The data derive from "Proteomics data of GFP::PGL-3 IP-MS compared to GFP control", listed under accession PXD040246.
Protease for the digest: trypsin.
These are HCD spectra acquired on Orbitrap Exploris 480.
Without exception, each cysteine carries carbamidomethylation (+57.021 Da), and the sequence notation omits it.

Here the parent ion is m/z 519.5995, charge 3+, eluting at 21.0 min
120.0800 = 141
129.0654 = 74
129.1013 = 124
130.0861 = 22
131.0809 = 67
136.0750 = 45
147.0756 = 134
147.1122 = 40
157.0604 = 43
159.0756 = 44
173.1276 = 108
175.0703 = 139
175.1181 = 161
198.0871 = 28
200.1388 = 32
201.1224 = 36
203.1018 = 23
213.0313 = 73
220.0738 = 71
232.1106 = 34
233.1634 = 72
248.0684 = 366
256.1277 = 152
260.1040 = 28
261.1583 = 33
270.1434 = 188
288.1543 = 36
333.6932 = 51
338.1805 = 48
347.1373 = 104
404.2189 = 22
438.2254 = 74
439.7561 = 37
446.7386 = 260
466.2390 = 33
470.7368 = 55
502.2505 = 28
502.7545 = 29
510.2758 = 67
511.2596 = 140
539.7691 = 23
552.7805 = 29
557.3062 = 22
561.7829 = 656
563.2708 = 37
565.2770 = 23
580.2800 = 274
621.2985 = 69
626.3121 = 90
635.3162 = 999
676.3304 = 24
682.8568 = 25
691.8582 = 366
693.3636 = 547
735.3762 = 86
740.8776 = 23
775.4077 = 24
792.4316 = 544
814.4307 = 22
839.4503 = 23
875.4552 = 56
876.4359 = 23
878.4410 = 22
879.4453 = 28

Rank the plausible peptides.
{"SSLFTEPERPHTR": "high, 99%"}

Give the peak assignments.
120.0800 (F immonium), 147.0756 (a2), 157.0604 (b2-H2O), 173.1276 (int. SL-CO), 175.0703 (b2), 175.1181 (y1), 201.1224 (int. SL), 233.1634 (int. LF-CO), 261.1583 (int. LF), 270.1434 (b3-H2O), 288.1543 (b3), 333.6932 (y5²⁺), 438.2254 (y7-NH3²⁺), 446.7386 (y7²⁺), 502.2505 (y8-H2O²⁺), 502.7545 (y8-H2O²⁺ isotope), 510.2758 (y4), 511.2596 (y8²⁺), 552.7805 (y9-H2O²⁺), 561.7829 (y9²⁺), 626.3121 (y10-H2O²⁺), 635.3162 (y10²⁺), 682.8568 (y11-H2O²⁺), 691.8582 (y11²⁺), 735.3762 (y12²⁺)

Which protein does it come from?
Cell division cycle protein 27 homolog (mat-1, Q9N593), residues 300 to 312.

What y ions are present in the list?
y1, y4, y5, y7, y8, y9, y10, y11 and y12.

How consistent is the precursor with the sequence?
The error is +1.5 ppm, given a calculated m/z of 519.5987.

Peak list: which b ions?
b2 and b3.